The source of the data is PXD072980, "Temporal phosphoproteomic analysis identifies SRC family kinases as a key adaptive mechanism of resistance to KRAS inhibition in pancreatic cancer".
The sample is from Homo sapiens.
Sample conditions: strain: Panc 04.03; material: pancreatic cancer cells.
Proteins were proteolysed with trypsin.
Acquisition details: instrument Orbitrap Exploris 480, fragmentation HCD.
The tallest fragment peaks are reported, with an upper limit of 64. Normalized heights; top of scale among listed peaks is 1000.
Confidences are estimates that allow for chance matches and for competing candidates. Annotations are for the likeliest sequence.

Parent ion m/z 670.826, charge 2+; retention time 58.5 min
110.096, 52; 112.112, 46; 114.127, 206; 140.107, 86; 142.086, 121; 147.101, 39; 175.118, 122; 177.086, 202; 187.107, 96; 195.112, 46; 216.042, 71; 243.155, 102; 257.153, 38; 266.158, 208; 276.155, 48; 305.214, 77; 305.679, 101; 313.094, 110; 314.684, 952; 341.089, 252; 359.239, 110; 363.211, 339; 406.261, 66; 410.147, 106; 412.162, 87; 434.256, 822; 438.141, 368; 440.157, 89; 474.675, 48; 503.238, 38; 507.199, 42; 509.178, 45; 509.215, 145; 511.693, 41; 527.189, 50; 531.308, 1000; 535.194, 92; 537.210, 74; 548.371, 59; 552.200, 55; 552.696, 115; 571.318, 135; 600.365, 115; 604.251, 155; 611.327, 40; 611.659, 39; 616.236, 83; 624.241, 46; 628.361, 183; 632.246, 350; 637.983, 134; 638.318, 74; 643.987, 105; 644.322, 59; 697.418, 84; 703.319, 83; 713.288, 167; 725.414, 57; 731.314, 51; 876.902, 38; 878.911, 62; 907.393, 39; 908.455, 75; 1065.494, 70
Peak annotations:
177.086 y2
276.155 y3
616.236 y5
713.288 y6
907.393 y8
434.256 b1
531.308 b2
628.361 b3
725.414 b4
1065.494 b6
406.261 a1
600.365 a3
697.418 a4
438.141 internal PPY[Phospho]
440.157 internal PY[Phospho]V
527.189 internal PY[Phospho]VS
535.194 internal PPPY[Phospho]
537.210 internal PPY[Phospho]V
624.241 internal PPY[Phospho]VS
632.246 internal PPPPY[Phospho]
731.314 internal PPPPY[Phospho]V
216.042 imm(Y(ph))
305.214 whole tag
First choice: [TMTpro]-EPPPPY[Phospho]VSA
Match confidence: very high
Modified residues: a TMTpro tag on the N-terminus and phosphorylation on Y6; Theoretical neutral mass: 1339.6386 Da; Intensity explained: 47%; Backbone bonds with an ion: 6 of 8; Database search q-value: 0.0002; Precursor neutral mass: 1339.637 Da; Order not fixed by the main ion series: P5-Y6, S8-A9